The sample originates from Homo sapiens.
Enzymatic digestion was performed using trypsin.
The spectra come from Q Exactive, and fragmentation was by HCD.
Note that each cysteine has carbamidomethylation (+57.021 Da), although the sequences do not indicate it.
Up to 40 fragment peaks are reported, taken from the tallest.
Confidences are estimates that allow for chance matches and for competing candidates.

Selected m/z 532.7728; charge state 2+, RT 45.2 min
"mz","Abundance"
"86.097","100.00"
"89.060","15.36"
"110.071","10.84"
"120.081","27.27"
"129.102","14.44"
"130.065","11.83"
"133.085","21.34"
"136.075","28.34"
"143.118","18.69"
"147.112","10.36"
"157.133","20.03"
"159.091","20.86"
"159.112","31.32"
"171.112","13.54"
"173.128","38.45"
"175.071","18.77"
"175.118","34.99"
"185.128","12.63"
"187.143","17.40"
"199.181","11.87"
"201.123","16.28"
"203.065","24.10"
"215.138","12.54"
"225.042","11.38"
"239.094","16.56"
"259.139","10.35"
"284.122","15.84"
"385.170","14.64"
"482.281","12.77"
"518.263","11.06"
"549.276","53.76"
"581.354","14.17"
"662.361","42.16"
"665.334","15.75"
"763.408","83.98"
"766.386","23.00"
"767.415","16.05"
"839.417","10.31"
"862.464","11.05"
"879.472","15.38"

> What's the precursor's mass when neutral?
1063.531 Da, calculated as (m/z − 1.00728) × 2.

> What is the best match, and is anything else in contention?
DSVTISWTR
How sure: very high, 99%

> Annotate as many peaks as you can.
imm(L/I) (86.097), y6 (763.408), y4 (549.276), y5 (662.361), internal VT-CO (173.128), y1 (175.118), b2 (203.065), imm(W) (159.091), a2 (175.071), internal TI-CO (187.143), internal VT (201.123), b3-H2O (284.122), b4-H2O (385.170), internal TI (215.138), y2-NH3 (259.139)

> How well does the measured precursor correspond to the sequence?
With a calculated m/z of 532.7722, the error comes to +1.1 ppm.

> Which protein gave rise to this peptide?
Immunoglobulin heavy constant mu (IGHM, P01871), residues 253 to 261 (shared; other genes: 1).

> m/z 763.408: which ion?
The peak at m/z 763.408 is assigned to y6, which represents the last 6 residues (TISWTR), charge 1+.